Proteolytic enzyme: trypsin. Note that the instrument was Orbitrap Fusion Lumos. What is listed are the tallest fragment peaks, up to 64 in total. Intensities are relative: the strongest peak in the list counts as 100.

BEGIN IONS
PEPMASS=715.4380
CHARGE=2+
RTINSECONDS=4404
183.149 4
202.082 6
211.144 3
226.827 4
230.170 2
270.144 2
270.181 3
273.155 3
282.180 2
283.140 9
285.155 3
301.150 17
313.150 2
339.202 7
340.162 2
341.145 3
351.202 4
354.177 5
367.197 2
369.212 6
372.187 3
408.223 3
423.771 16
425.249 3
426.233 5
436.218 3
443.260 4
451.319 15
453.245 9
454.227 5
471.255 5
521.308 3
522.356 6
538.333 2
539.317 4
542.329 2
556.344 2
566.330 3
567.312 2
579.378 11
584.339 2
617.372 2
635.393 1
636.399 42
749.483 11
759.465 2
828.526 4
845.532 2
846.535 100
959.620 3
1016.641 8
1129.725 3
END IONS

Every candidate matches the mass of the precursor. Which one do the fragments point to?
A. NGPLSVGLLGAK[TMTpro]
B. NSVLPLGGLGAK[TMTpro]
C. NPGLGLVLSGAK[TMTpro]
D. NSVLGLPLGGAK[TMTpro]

Chosen: D (NSVLGLPLGGAK[TMTpro]).

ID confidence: secure, 99%
Interpreted peaks: {"451.319": "y1", "522.356": "y2", "579.378": "y3", "636.399": "y4", "749.483": "y5", "846.535": "y6", "423.771": "y6^2", "959.620": "y7", "1016.641": "y8", "1129.725": "y9", "202.082": "b2", "301.150": "b3", "471.255": "b5", "584.339": "b6", "283.140": "b3-18", "453.245": "b5-18", "454.227": "b5-17", "566.330": "b6-18", "567.312": "b6-17", "273.155": "a3", "443.260": "a5", "556.344": "a6", "183.149": "internal LP-28", "211.144": "internal LP", "270.181": "internal VLG"}